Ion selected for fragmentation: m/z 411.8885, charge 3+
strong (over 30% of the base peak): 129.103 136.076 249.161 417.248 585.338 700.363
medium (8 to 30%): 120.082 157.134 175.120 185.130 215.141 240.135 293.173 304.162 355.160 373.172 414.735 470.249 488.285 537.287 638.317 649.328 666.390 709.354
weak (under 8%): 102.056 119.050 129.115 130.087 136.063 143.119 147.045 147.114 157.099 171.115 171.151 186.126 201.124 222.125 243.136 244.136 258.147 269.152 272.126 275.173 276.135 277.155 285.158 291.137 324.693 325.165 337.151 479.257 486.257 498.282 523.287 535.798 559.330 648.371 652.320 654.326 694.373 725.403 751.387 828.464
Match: YIEKDPALER
Est. probability: 99%
Formula: C55H88N14O18
Calculated mass: 1232.6401 Da
Precursor error: +2.9 ppm
Share of listed intensity explained: 63%
Bond coverage: 9 of 9
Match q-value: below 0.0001
Protein match: Chaperone protein ClpB (clpB, A0A4P6HKD8)
Residues whose order the peaks leave open: none
Fragment ions:
102.06: immonium E
129.12: immonium R
136.08: immonium Y
157.13: AL-CO internal
175.12: y1
185.13: AL internal
215.14: IE-CO internal
240.14: EK-H2O internal
243.14: IE internal
249.16: a2
258.15: EK internal
277.16: b2
293.17: y5++
304.16: y2
325.17: b5++
373.17: EKD internal
414.74: y7++
417.25: y3
470.25: y8-H2O++
479.26: y8++
486.26: IEKD internal
488.29: y4
535.80: y9++
585.34: y5
649.33: b5
700.36: y6
828.46: y7

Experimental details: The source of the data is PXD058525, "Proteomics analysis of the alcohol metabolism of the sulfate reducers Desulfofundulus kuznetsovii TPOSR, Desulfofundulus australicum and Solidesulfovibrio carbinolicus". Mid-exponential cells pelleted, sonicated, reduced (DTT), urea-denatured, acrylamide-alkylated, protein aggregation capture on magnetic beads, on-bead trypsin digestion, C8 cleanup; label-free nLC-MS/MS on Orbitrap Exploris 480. Experimental condition: material: cells; genotype: wild type; treatment: electron donor: methanol; dose: 20 mM; medium: sulfate basal medium with cobalt and vitamin B12; time: mid-exponential phase. Proteins were cut into peptides with trypsin. The spectra come from Orbitrap Exploris 480, and fragmentation was by HCD.